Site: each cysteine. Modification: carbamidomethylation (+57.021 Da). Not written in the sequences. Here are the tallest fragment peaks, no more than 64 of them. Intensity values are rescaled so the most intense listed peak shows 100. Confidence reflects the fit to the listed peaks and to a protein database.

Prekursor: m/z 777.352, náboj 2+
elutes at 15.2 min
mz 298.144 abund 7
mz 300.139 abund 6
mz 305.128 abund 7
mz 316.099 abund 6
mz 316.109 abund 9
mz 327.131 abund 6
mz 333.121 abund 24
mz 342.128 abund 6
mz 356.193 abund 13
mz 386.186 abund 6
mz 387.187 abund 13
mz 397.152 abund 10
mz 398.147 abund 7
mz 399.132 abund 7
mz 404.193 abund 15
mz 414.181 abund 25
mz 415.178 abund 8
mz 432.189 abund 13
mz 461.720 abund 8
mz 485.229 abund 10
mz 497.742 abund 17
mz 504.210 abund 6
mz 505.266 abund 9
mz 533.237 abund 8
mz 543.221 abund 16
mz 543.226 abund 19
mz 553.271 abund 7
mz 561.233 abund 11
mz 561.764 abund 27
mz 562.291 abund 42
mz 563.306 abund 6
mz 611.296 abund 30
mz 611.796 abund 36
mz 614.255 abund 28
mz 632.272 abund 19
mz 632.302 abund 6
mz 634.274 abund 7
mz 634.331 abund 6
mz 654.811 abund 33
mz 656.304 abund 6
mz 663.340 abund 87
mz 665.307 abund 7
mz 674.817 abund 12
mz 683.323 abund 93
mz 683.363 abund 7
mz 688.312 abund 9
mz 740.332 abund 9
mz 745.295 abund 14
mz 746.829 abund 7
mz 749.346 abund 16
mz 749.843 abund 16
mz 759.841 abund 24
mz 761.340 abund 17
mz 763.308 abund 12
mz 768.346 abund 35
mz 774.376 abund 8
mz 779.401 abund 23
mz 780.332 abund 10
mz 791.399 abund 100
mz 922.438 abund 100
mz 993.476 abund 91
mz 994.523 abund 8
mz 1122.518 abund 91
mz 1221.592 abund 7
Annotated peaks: 305.128 is a4+, 333.121 is b4+, 387.187 is internal SVEA, 404.193 is a5+, 414.181 is b5-H2O+, 432.189 is b5+, 461.720 is y8++, 505.266 is y4+, 533.237 is a6+, 543.221 is b6-H2O+, 561.233 is b6+, 561.764 is y10++, 562.291 is y5+, 611.296 is y11++, 611.796 is y11++ iso1, 614.255 is b7-H2O+, 632.272 is b7+, 654.811 is y12++, 663.340 is y6+, 674.817 is y13-NH3++, 683.323 is y13++, 740.332 is y14-NH3++, 745.295 is b8-H2O+, 763.308 is b8+, 768.346 is parent-H2O++, 774.376 is y7-NH3+, 791.399 is y7+, 922.438 is y8+, 993.476 is y9+, 1122.518 is y10+, 1221.592 is y11+
Best match: GMGSVEAMQTGSKDR
Confidence in the match: 99%
Other possibilities: n/a
Modified residues: none | Formula: C60H104N20O24S2 | Intensity explained: 76% | Bond coverage: 10 of 14 | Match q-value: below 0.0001 | Residues the ladder does not order: G1-M2, S12-R15

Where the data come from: Taxon: Flavobacterium sp. F52. Sample details: strain: DSM2064 (UW101); material: whole cells; medium: minimal A medium with xyloglucan. Protease: trypsin. Instrument for these spectra: Orbitrap Fusion.